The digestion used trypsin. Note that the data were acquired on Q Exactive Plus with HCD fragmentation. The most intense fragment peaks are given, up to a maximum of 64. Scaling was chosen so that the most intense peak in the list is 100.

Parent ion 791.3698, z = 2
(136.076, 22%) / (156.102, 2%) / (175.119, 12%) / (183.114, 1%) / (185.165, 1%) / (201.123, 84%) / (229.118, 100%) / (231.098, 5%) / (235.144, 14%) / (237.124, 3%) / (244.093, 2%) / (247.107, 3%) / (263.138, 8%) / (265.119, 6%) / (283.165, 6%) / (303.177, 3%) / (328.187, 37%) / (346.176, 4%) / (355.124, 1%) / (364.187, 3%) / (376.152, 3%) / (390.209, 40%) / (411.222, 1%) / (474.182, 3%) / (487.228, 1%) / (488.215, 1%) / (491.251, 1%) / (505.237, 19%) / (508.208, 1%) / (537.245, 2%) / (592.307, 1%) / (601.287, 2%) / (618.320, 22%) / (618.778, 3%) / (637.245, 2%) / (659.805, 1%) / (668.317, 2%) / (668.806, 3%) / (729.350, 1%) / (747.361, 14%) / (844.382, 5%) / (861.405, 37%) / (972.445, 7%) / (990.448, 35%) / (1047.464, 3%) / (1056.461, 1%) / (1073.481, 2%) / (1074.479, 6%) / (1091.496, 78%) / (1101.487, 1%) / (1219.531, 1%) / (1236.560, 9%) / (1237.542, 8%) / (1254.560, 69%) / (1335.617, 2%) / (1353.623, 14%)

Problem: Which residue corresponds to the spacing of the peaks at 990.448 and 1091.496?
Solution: The separation is 101.048, consistent with threonine (T) at residue mass 101.048.

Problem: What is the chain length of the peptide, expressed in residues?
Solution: The peptide is 13 residues long.

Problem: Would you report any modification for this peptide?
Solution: No, there is none to report.

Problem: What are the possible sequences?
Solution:
  DIVYTENELDSQR | confident

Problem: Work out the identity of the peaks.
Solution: y_1 at 175.119, y_2 at 303.177, y_3 at 390.209, y_4 at 505.237, y_5 at 618.320, y_6 at 747.361, y_7 at 861.405, y_8 at 990.448, y_9 at 1091.496, y_10 at 1254.560, y_11 at 1353.623, b_2 at 229.118, b_3 at 328.187, b_4 at 491.251, y_4-H2O at 487.228, y_6-H2O at 729.350, y_7-NH3 at 844.382, y_8-H2O at 972.445, y_9-H2O at 1073.481, y_9-NH3 at 1074.479, y_9-H2O++ at 537.245, y_10-NH3 at 1237.542, y_10-H2O++ at 618.778, y_11-H2O at 1335.617, y_11-H2O++ at 668.317, y_11-NH3++ at 668.806, a_2 at 201.123, internal-TE at 231.098, internal-VY-CO at 235.144, internal-YT-CO at 237.124, internal-EN at 244.093, internal-YT-H2O at 247.107, internal-VY at 263.138, internal-YT at 265.119, internal-VYT-H2O at 346.176, internal-VYT at 364.187, internal-TENE at 474.182, imm(Y) at 136.076

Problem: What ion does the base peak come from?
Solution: m/z 229.118 is identified as b_2, representing the first 2 residues (DI), charge 1+.

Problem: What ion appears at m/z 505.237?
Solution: For m/z 505.237, the assignment is y_4: the last 4 residues (DSQR), charge 1+.